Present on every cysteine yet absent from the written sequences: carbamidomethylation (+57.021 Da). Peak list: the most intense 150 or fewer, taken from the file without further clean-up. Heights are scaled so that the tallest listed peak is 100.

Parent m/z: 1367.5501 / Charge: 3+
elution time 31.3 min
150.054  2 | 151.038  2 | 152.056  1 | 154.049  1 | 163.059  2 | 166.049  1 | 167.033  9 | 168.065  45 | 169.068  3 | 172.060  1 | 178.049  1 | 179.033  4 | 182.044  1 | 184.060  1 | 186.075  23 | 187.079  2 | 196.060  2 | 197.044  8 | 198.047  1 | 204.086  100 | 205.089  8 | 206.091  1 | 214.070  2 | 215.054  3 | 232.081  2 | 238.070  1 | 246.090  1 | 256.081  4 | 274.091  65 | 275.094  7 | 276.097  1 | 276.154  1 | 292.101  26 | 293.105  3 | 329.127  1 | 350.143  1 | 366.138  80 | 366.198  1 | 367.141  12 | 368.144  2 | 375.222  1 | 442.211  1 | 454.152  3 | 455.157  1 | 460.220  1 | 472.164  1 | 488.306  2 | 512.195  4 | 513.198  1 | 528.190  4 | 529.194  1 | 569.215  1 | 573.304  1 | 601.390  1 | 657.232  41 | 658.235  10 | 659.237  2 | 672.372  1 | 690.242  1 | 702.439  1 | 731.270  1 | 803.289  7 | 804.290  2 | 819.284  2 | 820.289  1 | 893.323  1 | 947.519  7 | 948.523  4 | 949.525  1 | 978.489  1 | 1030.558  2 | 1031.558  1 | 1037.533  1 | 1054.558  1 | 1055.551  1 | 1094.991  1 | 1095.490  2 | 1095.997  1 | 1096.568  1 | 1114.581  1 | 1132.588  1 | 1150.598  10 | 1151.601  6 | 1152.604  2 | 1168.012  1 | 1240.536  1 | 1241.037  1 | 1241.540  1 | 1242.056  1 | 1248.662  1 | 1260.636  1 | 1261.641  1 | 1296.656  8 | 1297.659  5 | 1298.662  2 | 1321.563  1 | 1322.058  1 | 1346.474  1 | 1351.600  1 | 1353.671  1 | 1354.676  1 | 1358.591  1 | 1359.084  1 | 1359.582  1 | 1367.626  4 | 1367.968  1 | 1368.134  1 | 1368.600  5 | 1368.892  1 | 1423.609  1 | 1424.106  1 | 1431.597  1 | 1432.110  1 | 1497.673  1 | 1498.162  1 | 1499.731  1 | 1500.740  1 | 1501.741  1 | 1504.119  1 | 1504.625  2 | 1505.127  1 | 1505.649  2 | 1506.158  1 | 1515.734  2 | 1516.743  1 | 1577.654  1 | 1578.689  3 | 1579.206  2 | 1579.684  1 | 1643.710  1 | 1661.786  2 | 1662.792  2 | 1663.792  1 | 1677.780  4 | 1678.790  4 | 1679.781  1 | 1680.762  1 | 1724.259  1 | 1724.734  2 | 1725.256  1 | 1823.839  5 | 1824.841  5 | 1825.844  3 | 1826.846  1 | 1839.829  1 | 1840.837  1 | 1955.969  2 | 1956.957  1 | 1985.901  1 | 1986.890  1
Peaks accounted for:
HexNAc-2H2O oxonium 168.07
HexNAc-2H2O oxonium 13C 169.07
HexNAc-H2O oxonium 186.08
HexNAc-H2O oxonium 13C 187.08
HexNAc oxonium 204.09
HexNAc oxonium 13C 205.09
HexNAc oxonium 13C2 206.09
NeuAc-H2O oxonium 274.09
NeuAc-H2O oxonium 13C 275.09
NeuAc-H2O oxonium 13C2 276.10
NeuAc oxonium 292.10
NeuAc oxonium 13C 293.11
HexHexNAc oxonium 366.14
HexHexNAc oxonium 13C 367.14
HexHexNAc oxonium 13C2 368.14
b4-H2O 442.21
y4 488.31
HexHexNAcFuc oxonium 512.20
HexHexNAcFuc oxonium 13C 513.20
Hex2HexNAc oxonium 528.19
Hex2HexNAc oxonium 13C 529.19
b5 573.30
HexHexNAcNeuAc oxonium 657.23
HexHexNAcNeuAc oxonium 13C 658.24
HexHexNAcNeuAc oxonium 13C2 659.24
Y0 947.52
Y0 13C 948.52
Y0 13C2 949.53
Y1 1150.60
Y1 13C 1151.60
Y1 13C2 1152.60
Y1+Fuc 1296.66
Y1+Fuc 13C 1297.66
Y1+Fuc 13C2 1298.66
Y2 1353.67
Y2 13C 1354.68
Y2+Fuc 1499.73
Y2+Fuc 13C 1500.74
Y2+Fuc 13C2 1501.74
Y3 1515.73
Y3 13C 1516.74
Y4 1677.78
Y4 13C 1678.79
Y4 13C2 1679.78
Call: NMTLLVEK with an N-glycan of about 3153 Da, composition not settled
How sure: 90%
Precursor neutral mass: 4099.628 Da

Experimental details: Protein cleavage by trypsin. Precursors were fragmented using HCD.